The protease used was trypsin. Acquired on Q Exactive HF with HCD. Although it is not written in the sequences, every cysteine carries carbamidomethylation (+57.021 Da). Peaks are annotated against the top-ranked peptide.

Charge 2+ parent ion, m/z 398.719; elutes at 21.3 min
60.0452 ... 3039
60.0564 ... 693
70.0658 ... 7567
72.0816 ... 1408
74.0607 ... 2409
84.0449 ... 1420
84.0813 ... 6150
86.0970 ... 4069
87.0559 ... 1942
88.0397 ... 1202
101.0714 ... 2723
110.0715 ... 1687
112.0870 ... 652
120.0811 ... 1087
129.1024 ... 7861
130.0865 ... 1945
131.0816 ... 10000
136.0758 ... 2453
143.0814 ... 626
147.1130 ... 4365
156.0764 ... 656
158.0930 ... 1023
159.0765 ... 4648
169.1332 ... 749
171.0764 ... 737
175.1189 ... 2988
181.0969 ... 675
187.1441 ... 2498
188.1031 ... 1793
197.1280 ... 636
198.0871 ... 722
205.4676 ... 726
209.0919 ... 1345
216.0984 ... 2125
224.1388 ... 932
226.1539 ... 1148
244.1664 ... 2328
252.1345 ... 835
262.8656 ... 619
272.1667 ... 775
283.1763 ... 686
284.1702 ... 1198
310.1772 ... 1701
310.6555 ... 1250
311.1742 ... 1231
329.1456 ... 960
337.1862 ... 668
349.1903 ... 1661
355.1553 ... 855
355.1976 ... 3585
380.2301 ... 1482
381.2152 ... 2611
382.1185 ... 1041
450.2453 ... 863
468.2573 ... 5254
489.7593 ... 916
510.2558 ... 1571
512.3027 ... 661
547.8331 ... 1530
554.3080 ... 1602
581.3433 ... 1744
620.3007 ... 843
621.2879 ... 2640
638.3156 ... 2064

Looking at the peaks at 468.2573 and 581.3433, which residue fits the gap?
Observed difference: 113.0860. Matching residue: leucine or isoleucine (L/I). Residue mass: 113.0841.

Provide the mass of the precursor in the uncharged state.
With 1.00728 as the proton mass, (m/z − 1.00728) × 2 = 795.423 Da.

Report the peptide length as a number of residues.
The peptide has 7 residues.

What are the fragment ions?
y_1 +K (147.1130) | y_2 +H (284.1702) | y_4 +PS (468.2573) | y_5 +L (581.3433) | b_2 +NT (216.0984) | y_1-H2O (129.1024) | y_1-NH3 (130.0865) | y_4-H2O (450.2453) | b_2-H2O (198.0871) | b_3-H2O (311.1742) | a_1 (87.0559) | a_2 (188.1031) | imm. S (60.0452) | imm. P (70.0658) | imm. T (74.0607) | imm. K-NH3 (84.0813) | imm. L/I (86.0970) | imm. H (110.0715)

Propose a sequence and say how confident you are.
NTLPSHK
Confidence: 95%
Other contenders: none

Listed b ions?
b2.

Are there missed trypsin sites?
It has none.

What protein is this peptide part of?
Protein POLR1D, isoform 2 (POLR1D, P0DPB5), residues 53 to 59.